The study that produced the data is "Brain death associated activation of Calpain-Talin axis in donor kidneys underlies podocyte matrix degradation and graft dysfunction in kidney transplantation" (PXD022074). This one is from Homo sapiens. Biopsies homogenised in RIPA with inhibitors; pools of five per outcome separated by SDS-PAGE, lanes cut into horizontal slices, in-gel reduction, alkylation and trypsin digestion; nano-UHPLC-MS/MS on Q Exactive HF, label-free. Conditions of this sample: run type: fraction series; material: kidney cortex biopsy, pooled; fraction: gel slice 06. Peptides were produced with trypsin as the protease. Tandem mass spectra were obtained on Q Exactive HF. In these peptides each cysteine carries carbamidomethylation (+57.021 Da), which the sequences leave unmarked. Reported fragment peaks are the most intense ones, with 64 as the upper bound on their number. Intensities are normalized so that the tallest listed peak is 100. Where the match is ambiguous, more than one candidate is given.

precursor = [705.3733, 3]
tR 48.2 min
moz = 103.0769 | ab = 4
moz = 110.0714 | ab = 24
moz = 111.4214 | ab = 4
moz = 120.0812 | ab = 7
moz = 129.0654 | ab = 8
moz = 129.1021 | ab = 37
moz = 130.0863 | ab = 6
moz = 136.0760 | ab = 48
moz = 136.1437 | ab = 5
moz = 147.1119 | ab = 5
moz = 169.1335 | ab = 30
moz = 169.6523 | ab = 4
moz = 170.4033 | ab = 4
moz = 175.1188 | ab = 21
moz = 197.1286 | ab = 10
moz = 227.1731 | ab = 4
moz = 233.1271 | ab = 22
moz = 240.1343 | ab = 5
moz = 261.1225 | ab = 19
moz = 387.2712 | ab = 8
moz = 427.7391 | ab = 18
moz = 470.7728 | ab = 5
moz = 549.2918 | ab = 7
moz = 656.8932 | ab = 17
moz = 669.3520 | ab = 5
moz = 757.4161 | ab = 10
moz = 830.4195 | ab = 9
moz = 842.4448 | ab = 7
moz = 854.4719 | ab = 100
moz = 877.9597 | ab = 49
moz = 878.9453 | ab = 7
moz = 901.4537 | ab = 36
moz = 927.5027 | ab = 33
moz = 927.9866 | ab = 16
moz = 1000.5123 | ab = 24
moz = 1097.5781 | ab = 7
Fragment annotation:
175.1188: y1+
387.2712: y3+
757.4161: y7+
854.4719: y8+
427.7391: y8++
842.4448: y15++
877.9597: y16++
927.5027: y17++
261.1225: b2+
1000.5123: b9-NH3+
233.1271: a2+
129.0654: AG internal
169.1335: PV-CO internal
197.1286: PV internal
136.0760: imm(Y)
Sequences that fit:
1. YPVAGYRPLQDPPSADLVR - 90%
Modified residues: none
Elemental formula: C96H148N26O28
Calculated mass: 2113.0956 Da
Precursor mass error: +1.1 ppm
Matched intensity: 65%
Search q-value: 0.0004
Neutral mass: 2113.098 Da